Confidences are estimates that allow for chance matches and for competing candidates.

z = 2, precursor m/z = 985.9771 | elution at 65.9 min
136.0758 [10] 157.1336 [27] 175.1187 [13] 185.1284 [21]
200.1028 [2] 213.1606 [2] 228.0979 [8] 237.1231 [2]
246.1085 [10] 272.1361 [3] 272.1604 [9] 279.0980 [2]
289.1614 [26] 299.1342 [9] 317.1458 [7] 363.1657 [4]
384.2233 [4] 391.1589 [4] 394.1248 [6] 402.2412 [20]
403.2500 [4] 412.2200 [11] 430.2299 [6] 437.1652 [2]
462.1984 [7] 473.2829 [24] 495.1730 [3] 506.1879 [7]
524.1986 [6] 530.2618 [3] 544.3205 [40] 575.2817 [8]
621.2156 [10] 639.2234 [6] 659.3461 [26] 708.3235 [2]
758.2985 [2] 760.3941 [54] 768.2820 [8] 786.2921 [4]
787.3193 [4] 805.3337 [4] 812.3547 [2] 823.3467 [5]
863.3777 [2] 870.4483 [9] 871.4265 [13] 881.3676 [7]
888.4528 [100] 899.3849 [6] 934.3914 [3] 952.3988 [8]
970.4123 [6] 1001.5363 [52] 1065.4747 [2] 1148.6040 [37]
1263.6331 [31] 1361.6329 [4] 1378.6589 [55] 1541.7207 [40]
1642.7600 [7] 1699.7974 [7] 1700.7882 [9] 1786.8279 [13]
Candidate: ALSGTYDDFIQTDAAINR, probability 0.99
Mods: none; Calculated monoisotopic mass: 1969.9381 Da; Share of listed intensity explained: 86%; Bond coverage: 16 of 17; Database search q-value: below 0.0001; From protein: Probable periplasmic serine endoprotease DegP-like (Pden_1382, A1B1T9); Position in protein: 233-250; Taxon: Paracoccus denitrificans; Measured neutral mass: 1969.940 Da
Annotated peaks: immonium Y (136.0758); a2 (157.1336); y1 (175.1187); b2 (185.1284); SGT-18 internal (228.0979); SGT internal (246.1085); y2-17 (272.1361); b3 (272.1604); YD internal (279.0980); y2 (289.1614); YDD internal (394.1248); y3 (402.2412); b5-18 (412.2200); b5 (430.2299); GTYD internal (437.1652); y4 (473.2829); TYDD internal (495.1730); y5 (544.3205); b6-18 (575.2817); y6 (659.3461); b7 (708.3235); y7 (760.3941); b8-18 (805.3337); b8 (823.3467); y8-18 (870.4483); y8-17 (871.4265); y8 (888.4528); b9-18 (952.3988); b9 (970.4123); y9 (1001.5363); y10 (1148.6040); y11 (1263.6331); y12-17 (1361.6329); y12 (1378.6589); y13 (1541.7207); y14 (1642.7600); y15 (1699.7974); y15 isotope (1700.7882); y16 (1786.8279)

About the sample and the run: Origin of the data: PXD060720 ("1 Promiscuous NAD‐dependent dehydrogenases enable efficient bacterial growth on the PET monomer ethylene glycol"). Sample source (organism): Paracoccus denitrificans SD1. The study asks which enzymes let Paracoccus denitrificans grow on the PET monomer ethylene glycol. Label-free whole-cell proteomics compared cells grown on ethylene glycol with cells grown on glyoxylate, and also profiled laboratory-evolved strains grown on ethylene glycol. Sample details: material: cells. Digestion of the proteins employed trypsin. Acquisition: HCD on Orbitrap Exploris 480.